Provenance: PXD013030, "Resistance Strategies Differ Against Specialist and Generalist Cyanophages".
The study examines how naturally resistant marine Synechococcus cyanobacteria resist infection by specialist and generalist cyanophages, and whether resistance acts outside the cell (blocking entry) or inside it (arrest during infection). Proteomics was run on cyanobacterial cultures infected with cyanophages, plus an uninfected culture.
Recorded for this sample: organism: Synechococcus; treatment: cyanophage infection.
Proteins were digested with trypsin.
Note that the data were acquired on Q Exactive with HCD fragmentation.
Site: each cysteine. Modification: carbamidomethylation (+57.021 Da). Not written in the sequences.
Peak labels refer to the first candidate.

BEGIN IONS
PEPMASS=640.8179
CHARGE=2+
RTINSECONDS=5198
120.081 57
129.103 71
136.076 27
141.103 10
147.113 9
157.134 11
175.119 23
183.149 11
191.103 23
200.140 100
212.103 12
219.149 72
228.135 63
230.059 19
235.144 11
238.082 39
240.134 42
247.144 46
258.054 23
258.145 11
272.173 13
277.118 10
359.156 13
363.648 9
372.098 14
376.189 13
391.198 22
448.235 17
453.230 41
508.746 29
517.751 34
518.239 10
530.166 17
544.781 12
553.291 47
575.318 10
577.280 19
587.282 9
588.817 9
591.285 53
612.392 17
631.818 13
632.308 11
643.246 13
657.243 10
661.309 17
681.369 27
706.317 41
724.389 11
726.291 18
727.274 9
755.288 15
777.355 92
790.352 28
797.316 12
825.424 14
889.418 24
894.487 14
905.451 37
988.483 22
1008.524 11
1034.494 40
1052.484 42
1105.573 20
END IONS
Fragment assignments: 175.119: y(1) | 448.235: y(4) | 577.280: y(5) | 706.317: y(6) | 777.355: y(7) | 905.451: y(8) | 453.230: y(8)++ | 1034.494: y(9) | 517.751: y(9)++ | 591.285: y(10)++ | 247.144: b(2) | 376.189: b(3) | 575.318: b(5) | 518.239: b(9)++ | 508.746: y(9)-H2O++ | 219.149: a(2) | 631.818: parent-H2O++ | 632.308: parent-NH3++ | 200.140: KA internal | 240.134: EK-H2O internal | 258.145: EK internal | 277.118: FE internal | 120.081: imm. F
Putative IDs:
1. VFEKAEEMAAR (confident, 99%)
Modified residues: none; Molecular formula: C55H89N15O18S; Calculated mass: 1279.6231 Da; Backbone bonds with an ion: 9 of 10; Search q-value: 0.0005; Neutral mass: 1279.621 Da; Residues whose order the peaks leave open: M8-A9